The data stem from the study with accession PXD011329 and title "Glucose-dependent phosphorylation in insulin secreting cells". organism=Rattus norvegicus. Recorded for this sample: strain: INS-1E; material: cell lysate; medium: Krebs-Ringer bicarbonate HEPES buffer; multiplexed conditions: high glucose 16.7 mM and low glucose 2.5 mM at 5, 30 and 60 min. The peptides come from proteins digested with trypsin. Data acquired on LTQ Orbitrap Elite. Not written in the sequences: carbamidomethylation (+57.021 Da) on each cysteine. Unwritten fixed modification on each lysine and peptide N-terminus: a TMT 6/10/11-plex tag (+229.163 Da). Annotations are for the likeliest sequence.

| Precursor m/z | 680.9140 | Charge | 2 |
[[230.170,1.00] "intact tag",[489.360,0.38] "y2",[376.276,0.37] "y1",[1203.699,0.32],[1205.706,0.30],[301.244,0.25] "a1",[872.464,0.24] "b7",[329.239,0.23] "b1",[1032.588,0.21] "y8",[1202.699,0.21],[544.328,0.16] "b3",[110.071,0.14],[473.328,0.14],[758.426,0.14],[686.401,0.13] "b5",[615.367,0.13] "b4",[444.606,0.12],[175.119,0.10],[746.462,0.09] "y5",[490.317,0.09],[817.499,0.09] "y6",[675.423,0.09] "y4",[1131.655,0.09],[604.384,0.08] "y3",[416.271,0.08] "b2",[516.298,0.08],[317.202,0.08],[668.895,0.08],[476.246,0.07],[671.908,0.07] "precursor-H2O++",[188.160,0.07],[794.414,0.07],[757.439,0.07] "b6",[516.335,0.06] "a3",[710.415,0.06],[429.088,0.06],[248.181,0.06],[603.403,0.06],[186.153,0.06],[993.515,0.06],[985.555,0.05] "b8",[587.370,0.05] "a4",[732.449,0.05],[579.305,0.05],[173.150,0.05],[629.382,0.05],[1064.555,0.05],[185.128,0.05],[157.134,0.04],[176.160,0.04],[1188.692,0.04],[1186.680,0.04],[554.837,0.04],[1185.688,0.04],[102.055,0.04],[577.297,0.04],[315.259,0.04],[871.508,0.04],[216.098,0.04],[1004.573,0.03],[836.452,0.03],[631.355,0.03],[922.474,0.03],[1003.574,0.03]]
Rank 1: VSQAAADLK (99%)
Calculated monoisotopic mass: 1359.8128 Da | Error: +0.5 ppm | Matched intensity: 53% | Backbone bonds with an ion: 8 of 8 | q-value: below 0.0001 | Residues the ladder does not order: none